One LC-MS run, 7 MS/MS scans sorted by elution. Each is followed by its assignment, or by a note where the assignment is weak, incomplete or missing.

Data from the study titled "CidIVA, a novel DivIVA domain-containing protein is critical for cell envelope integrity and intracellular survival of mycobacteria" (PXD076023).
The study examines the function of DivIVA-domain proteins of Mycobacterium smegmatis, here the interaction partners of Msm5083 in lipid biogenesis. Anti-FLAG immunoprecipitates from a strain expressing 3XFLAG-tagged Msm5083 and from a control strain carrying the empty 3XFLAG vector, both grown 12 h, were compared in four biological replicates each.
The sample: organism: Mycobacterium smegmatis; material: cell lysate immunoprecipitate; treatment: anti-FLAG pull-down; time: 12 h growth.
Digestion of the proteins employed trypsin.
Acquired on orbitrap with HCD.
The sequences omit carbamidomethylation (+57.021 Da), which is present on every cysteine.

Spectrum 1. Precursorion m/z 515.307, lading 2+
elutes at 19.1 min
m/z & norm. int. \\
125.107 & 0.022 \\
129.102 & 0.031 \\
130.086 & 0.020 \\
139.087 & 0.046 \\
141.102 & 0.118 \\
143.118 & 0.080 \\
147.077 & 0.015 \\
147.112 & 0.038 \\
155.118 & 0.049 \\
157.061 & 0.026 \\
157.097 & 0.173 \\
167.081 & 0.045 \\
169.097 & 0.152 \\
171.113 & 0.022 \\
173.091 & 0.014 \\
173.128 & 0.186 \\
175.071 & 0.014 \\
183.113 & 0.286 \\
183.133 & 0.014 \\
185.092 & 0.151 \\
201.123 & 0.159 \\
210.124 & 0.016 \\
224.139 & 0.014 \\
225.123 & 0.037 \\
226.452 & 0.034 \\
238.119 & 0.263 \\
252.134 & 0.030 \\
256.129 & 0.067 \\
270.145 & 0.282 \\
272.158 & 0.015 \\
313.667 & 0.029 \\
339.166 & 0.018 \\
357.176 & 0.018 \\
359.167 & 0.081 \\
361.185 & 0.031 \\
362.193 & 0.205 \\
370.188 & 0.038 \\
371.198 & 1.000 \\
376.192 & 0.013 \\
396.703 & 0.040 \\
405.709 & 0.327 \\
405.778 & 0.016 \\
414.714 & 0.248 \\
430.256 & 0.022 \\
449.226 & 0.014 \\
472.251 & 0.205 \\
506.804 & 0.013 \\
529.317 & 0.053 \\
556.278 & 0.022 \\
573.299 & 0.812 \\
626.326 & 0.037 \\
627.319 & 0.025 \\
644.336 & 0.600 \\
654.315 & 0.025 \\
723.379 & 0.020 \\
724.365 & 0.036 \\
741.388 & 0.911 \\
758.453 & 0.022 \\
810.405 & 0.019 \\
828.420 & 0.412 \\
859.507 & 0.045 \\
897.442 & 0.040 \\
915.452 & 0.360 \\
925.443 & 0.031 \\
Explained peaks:
ion	m/z
y1 +K	147.112
y4 +PWV	529.317
y6 +TK	758.453
y7 +T	859.507
y7(2+)	430.256
b2 +GL	171.113
b3 +T	272.158
y1-18	129.102
y1-17	130.086
a2	143.118
precursor-17(2+)	506.804
ID: GLTTKPWVK
Estimated probability: 0.85
Share of listed intensity explained: 4%
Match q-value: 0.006

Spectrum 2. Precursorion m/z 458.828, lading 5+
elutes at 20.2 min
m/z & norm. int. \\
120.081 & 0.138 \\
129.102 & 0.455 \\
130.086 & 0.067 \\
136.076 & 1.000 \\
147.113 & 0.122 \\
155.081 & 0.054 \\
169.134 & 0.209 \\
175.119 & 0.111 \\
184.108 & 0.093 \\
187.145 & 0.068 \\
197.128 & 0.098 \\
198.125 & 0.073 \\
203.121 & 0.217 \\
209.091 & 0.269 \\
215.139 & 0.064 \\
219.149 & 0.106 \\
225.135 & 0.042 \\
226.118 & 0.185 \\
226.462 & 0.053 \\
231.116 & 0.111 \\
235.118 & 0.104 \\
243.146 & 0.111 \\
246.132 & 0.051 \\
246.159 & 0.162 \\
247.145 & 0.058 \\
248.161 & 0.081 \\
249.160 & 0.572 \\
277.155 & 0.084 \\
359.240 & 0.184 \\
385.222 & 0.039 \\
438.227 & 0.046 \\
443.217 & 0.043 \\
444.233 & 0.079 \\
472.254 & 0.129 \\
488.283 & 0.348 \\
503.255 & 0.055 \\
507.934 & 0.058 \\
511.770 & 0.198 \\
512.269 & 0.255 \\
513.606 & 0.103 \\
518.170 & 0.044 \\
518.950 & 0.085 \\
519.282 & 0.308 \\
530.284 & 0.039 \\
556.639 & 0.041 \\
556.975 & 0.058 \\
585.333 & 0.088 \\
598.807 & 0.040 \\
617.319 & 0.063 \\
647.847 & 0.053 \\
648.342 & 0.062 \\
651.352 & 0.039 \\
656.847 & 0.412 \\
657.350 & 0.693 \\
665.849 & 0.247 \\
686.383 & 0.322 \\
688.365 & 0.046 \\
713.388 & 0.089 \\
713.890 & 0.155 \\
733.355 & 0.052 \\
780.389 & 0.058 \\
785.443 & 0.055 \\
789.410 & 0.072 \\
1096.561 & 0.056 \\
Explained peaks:
ion	m/z
y1 +K	147.113
y3 +TH	385.222
y6 +TTT	688.365
y7 +T	789.410
y10 +AHV	1096.561
y11(2+) +H	617.319
y12(2+) +P	665.849
y12(3+)	444.233
b2 +VF	247.145
y1-18	129.102
y1-17	130.086
y3-18(2+)	184.108
y12-18(2+)	656.847
a2	219.149
immonium F	120.081
ID: VFTGDEDPVPHAHVTTTTTHK
Estimated probability: 0.90
Share of listed intensity explained: 22%
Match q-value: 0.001

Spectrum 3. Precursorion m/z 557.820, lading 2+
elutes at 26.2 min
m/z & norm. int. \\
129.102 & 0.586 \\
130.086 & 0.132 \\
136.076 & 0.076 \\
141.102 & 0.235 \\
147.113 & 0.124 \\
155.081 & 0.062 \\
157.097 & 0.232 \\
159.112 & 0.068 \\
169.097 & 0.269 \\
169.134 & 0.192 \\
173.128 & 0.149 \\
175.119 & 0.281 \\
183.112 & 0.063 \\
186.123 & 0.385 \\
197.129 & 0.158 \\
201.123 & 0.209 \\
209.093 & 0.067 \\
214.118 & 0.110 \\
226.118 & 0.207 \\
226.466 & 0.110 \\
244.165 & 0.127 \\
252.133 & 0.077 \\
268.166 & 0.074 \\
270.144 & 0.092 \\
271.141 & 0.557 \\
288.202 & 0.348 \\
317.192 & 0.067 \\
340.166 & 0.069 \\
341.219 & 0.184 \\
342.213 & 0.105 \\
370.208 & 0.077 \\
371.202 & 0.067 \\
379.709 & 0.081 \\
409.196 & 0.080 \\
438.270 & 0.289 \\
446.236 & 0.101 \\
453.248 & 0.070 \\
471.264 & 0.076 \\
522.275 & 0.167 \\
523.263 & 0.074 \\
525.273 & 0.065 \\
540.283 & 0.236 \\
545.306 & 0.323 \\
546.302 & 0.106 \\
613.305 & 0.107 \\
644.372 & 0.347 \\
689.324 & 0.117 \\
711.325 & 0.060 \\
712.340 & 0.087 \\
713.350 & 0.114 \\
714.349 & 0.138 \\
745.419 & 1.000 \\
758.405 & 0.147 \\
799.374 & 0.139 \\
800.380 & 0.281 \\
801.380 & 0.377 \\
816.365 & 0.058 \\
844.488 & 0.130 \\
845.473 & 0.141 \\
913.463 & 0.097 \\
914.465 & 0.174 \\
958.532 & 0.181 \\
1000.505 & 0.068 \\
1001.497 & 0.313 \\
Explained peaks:
ion	m/z
y1 +R	175.119
y3 +AA	317.192
y4 +E	446.236
y5 +V	545.306
y6 +V	644.372
y7 +T	745.419
y8 +V	844.488
y9 +N	958.532
b2 +GV	157.097
b3 +N	271.141
b4 +V	370.208
b5-18	453.248
a2	129.102
a4	342.213
ID: GVNVTVVEAAR
Estimated probability: 0.90
Share of listed intensity explained: 36%
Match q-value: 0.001

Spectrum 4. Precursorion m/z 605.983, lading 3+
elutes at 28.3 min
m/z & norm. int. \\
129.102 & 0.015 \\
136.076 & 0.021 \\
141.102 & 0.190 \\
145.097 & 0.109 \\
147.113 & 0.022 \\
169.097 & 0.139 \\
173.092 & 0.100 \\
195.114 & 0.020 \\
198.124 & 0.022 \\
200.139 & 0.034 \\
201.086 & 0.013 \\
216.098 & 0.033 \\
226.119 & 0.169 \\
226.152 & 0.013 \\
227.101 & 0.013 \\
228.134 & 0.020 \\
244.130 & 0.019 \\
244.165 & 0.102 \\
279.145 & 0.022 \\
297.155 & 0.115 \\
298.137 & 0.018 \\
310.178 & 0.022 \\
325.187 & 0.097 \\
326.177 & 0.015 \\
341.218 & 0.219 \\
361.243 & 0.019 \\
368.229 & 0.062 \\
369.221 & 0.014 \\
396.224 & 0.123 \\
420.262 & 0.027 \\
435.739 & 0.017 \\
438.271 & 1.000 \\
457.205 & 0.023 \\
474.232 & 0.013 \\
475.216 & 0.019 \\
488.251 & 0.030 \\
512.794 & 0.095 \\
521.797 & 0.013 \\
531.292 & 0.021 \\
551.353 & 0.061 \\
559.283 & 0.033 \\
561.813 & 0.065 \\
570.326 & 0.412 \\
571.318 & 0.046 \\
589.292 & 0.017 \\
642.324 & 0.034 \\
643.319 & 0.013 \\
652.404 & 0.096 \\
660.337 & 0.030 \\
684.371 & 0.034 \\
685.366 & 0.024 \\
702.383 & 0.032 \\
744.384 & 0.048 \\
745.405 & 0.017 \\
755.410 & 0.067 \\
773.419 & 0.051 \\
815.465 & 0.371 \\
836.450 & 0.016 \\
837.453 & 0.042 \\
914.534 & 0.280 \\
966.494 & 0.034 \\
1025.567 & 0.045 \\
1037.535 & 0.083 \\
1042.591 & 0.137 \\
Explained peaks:
ion	m/z
y13(2+)	744.384
y15(2+) +AL	836.450
b3 +SGA	216.098
y4-17(2+)	244.130
ID: SGALPDLVHTHPSETVR
Estimated probability: 0.60
Likely also present: APQVYTIPPPK [z=2] - y1 147.113, b2 169.097, y2 244.165, b3 297.155, y3 341.218, b4 396.224, y4 438.271, y5 551.353, b5 559.283, y6 652.404, b6 660.337, b7 773.419, y7 815.465, y8 914.534, y9 1042.591

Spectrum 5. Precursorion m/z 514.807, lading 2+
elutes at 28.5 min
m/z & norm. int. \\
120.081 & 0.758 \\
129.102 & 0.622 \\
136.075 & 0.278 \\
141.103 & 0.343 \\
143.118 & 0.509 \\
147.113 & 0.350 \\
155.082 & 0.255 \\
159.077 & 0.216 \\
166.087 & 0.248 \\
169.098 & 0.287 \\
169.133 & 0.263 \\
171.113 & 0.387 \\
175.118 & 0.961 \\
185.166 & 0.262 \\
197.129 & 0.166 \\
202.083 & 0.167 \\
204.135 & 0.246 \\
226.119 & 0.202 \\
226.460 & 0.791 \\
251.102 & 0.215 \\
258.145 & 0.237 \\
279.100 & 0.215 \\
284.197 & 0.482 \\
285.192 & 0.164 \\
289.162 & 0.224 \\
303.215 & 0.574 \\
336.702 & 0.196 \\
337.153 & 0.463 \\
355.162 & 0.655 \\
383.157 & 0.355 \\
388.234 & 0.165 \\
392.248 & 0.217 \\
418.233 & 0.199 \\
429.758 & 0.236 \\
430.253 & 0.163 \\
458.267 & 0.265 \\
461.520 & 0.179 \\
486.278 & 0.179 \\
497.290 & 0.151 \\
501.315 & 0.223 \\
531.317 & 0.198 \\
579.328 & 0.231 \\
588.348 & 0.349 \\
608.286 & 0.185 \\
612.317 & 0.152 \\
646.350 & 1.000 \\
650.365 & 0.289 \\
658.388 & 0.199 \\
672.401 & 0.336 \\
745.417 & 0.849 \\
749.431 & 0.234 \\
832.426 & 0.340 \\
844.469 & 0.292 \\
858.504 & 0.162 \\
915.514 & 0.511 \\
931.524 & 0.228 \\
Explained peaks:
ion	m/z
y1 +R	175.118
y2 +K	303.215
y3 +D	418.233
y4 +L	531.317
y5 +D	646.350
y6 +V	745.417
y7 +L	858.504
y7(2+)	429.758
y8 +G	915.514
y8(2+)	458.267
b2 +LG	171.113
b3 +L	284.197
a2	143.118
ID: LGLVDLDKR
Estimated probability: 0.99
Share of listed intensity explained: 34%
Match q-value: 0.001

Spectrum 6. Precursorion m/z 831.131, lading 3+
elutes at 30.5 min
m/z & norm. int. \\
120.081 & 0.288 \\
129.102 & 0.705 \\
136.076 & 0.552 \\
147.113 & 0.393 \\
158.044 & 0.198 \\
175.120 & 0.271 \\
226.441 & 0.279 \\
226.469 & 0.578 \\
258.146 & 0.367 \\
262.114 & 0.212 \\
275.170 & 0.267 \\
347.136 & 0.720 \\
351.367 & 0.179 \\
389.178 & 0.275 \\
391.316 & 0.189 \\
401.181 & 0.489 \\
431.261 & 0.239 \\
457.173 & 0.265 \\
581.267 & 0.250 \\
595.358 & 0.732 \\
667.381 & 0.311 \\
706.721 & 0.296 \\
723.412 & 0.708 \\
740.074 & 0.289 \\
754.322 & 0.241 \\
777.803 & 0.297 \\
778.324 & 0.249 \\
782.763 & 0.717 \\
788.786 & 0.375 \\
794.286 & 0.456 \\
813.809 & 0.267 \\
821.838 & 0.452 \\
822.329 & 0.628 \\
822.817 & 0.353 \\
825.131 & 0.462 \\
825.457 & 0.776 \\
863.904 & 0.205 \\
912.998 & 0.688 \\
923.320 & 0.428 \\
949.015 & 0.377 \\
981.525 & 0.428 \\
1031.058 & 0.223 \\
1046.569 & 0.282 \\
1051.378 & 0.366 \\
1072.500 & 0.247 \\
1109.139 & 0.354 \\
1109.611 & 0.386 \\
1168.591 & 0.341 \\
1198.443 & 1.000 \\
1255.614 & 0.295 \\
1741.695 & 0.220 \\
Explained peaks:
ion	m/z
y1 +K	147.113
y2 +Q	275.170
y4 +GV	431.261
y6 +HV	667.381
y13(2+)	723.412
y18(2+)	949.015
b5	595.358
b10	1046.569
b17(2+)	912.998
b18(2+) +H	981.525
b19(2+) +V	1031.058
y1-18	129.102
y2-17	258.146
b3-18(2+)	175.120
precursor-18(3+)	825.131
precursor-17(3+)	825.457
ID: RPLIDGPAPEPVTRPIDHVGVQK
Estimated probability: 0.90
Share of listed intensity explained: 36%
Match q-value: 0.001

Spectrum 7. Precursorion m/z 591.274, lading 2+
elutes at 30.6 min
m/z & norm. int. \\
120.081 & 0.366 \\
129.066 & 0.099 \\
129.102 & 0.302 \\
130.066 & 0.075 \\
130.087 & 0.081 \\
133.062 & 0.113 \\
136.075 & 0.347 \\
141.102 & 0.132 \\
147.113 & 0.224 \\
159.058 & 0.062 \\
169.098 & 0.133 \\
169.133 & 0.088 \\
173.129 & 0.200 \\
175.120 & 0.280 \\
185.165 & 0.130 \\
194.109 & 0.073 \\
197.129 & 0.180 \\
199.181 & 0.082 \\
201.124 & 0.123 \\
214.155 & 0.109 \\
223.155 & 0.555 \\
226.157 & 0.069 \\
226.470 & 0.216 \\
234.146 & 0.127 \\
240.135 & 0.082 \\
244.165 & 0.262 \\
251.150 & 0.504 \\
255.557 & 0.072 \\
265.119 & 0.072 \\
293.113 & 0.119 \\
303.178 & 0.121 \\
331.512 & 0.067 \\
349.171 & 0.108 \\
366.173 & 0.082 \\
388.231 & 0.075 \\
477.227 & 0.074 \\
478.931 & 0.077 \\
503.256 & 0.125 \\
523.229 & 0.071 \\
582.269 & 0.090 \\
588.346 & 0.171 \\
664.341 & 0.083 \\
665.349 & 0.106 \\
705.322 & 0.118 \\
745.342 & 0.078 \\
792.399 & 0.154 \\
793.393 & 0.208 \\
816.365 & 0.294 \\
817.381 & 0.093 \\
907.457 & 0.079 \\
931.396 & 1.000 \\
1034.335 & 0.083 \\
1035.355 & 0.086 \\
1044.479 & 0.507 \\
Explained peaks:
ion	m/z
y1 +R	175.120
y5	745.342
y6 +A	816.365
y7 +D	931.396
y8 +L	1044.479
b2 +HL	251.150
b3 +D	366.173
a2	223.155
precursor-18(2+)	582.269
int(EY-28)	265.119
int(EY)	293.113
immonium F	120.081
immonium Y	136.075
ID: HLDAFEYMR
Estimated probability: 0.98
Share of listed intensity explained: 47%
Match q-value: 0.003